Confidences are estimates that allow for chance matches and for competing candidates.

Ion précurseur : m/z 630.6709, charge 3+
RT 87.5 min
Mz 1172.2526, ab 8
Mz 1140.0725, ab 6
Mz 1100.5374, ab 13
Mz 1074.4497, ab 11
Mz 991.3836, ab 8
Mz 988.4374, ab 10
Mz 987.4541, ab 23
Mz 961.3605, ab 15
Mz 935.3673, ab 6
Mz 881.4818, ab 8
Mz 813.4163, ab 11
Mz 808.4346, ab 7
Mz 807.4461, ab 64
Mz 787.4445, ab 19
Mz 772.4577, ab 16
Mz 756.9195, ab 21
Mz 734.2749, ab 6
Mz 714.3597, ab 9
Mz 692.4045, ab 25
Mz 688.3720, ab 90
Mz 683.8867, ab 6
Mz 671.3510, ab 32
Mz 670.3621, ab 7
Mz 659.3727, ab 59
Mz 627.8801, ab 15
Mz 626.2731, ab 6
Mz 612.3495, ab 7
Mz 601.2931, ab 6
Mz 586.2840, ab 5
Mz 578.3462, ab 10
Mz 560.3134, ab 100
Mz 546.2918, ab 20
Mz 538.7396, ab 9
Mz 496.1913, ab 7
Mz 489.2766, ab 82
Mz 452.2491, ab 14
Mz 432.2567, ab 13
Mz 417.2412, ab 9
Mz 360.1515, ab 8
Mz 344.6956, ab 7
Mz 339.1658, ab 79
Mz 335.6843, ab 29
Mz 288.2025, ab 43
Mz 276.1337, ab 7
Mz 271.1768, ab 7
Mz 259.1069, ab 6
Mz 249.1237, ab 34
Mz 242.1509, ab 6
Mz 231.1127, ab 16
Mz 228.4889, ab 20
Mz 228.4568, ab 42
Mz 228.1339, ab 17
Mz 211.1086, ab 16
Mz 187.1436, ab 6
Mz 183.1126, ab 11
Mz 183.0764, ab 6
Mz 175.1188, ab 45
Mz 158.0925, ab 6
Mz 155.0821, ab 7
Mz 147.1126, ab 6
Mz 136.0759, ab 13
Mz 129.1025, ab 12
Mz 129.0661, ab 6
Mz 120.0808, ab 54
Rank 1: EFTEEVRNLLLEEIR
Posterior probability: 99%
Theoretical neutral mass: 1888.9894 Da
Mass error: +0.8 ppm
Explained intensity: 38%
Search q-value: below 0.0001
Protein: ATPase family AAA domain-containing protein 5 (ATAD5, Q96QE3)
Protein positions: 938-952
Taxon: Homo sapiens
Precursor neutral mass: 1888.991 Da
Peak identities:
- immonium F, 120.0808
- y1-NH3, 158.0925
- y1, 175.1188
- a2, 249.1237
- b2-H2O, 259.1069
- y2-NH3, 271.1768
- y2, 288.2025
- b3-H2O, 360.1515
- y3, 417.2412
- y4, 546.2918
- y9^2, 578.3462
- y10^2, 627.8801
- y5, 659.3727
- y11-NH3^2, 683.8867
- y11^2, 692.4045
- y12^2, 756.9195
- y6, 772.4577
- y13^2, 807.4461
- b8-H2O, 987.4541
- b8-NH3, 988.4374
- b9-H2O, 1100.5374

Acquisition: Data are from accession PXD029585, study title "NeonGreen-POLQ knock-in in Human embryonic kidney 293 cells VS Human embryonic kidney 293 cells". The biological material was derived from Homo sapiens. Sample conditions: strain: HEK-293T; material: nuclear extract; extract: mNeonGreen-Trap immunoprecipitation. The proteins were cleaved with trypsin. Instrument and fragmentation method: Orbitrap Exploris 480, HCD.